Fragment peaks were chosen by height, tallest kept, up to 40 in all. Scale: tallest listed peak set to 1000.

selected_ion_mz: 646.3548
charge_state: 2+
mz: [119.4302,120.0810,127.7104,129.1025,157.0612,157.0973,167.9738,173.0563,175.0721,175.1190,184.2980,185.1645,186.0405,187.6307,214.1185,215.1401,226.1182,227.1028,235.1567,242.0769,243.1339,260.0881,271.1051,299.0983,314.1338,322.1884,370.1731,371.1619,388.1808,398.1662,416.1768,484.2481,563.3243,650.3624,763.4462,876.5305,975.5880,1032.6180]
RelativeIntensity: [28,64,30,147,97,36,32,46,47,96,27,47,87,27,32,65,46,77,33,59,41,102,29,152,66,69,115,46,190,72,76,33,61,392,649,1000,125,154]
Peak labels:
| m/z | ion |
|---|---|
| 175.1190 | y1 +R |
| 322.1884 | y2 +F |
| 563.3243 | y4 +QL |
| 650.3624 | y5 +S |
| 763.4462 | y6 +L |
| 876.5305 | y7 +I |
| 975.5880 | y8 +V |
| 1032.6180 | y9 +G |
| 173.0563 | b2 +GN(+0.98) |
| 260.0881 | b3 +S |
| 416.1768 | b5 +GV |
| 242.0769 | b3-H2O |
| 299.0983 | b4-H2O |
| 398.1662 | b5-H2O |
| 388.1808 | a5 |
| 129.1025 | int. GV-CO |
| 157.0973 | int. GV |
| 120.0810 | Imm-F |
Putative peptide: GN(+0.98)SGVILSQLFR
Assignment confidence: very strong, 98%
PTMs: deamidation on N2 | Explained intensity: 78% | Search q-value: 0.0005 | Protein: Protein YloV (yloV, O34751) | Organism: Bacillus subtilis | Precursor neutral mass: 1290.695 Da

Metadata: The material is from Bacillus subtilis subsp. subtilis str. 168. Recorded for this sample: strain: 168. Peptides were produced with trypsin as the protease. Spectra from Q Exactive.